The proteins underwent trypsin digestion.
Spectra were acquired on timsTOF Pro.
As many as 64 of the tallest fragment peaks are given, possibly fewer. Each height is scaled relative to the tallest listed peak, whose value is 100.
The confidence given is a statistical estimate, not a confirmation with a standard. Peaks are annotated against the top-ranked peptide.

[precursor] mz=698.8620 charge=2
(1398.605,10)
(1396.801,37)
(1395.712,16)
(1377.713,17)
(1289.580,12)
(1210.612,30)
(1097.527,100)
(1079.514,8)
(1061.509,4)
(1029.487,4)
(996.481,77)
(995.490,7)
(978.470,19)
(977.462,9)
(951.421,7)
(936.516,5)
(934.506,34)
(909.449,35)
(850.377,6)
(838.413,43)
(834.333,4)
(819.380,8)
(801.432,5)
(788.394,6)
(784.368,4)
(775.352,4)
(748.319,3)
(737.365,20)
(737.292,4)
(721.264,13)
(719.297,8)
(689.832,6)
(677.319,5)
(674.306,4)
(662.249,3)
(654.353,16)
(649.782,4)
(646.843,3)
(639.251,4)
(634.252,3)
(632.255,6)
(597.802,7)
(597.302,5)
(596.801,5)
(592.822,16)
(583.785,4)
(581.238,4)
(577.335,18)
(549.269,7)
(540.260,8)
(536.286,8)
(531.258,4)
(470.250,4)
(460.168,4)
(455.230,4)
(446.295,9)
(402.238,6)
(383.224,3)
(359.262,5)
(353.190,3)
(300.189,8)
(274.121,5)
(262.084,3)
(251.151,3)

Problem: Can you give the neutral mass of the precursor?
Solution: In daltons, 1395.709, from (m/z − 1.00728) × 2.

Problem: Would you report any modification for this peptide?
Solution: Yes (carbamidomethylation on C8).

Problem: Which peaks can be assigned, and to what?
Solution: 359.262 y3 +VLK; 446.295 y4 +S; 577.335 y5 +M; 737.365 y6 +C(cam); 838.413 y7 +T; 909.449 y8 +A; 455.230 y8++; 996.481 y9 +S; 1097.527 y10 +T; 549.269 y10++; 1210.612 y11 +L; 300.189 b3 +SVL; 951.421 b9; 978.470 y9-H2O; 1079.514 y10-H2O; 540.260 y10-H2O++; 596.801 y11-H2O++; 597.302 y11-NH3++; 383.224 b4-H2O; 262.084 TC(cam) internal; 597.802 y11-NH3++ iso1

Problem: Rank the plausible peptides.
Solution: SVLTSATC(cam)MSVLK
Confidence: 99%
Other candidates: none found